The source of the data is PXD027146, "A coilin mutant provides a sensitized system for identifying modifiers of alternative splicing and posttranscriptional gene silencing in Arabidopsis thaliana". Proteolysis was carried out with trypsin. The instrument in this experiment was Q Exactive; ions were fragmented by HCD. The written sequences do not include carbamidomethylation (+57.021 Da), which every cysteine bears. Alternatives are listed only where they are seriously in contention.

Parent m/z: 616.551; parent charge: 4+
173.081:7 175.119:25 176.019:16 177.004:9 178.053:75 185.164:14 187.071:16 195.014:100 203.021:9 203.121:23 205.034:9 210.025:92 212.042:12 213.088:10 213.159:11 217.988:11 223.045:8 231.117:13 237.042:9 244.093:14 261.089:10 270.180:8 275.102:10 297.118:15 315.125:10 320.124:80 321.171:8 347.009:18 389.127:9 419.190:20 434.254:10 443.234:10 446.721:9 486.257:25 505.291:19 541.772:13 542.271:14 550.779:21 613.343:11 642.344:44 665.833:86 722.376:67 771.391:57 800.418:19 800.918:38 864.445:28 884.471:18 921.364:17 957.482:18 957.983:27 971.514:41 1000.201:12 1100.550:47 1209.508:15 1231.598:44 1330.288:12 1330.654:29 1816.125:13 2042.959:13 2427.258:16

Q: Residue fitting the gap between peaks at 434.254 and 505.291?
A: Measured gap 71.037 versus residue mass 71.037: a match to alanine (A).

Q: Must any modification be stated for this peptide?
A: Modifications to report: none.

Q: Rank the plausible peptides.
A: DGFVMGEGAGVLVMESLEHAMKR (confident)

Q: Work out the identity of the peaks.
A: y_1 = 175.119; y_3 = 434.254; y_4 = 505.291; y_5 = 642.344; y_6 = 771.391; y_7 = 884.471; y_8 = 971.514; y_8 2+ = 486.257; y_9 = 1100.550; y_9 2+ = 550.779; y_10 = 1231.598; y_11 = 1330.654; y_11 2+ = 665.833; y_12 2+ = 722.376; y_14 2+ = 800.418; y_16 2+ = 864.445; y_18 2+ = 957.482; b_3 = 320.124; b_4 = 419.190; y_9-H2O 2+ = 541.772; y_9-NH3 2+ = 542.271; int. VL-CO = 185.164; int. GE = 187.071; int. VM-CO = 203.121; int. VL = 213.159; int. VM = 231.117; int. GEG = 244.093; int. ME = 261.089; int. GVL = 270.180; y_18 2+ isotope = 957.983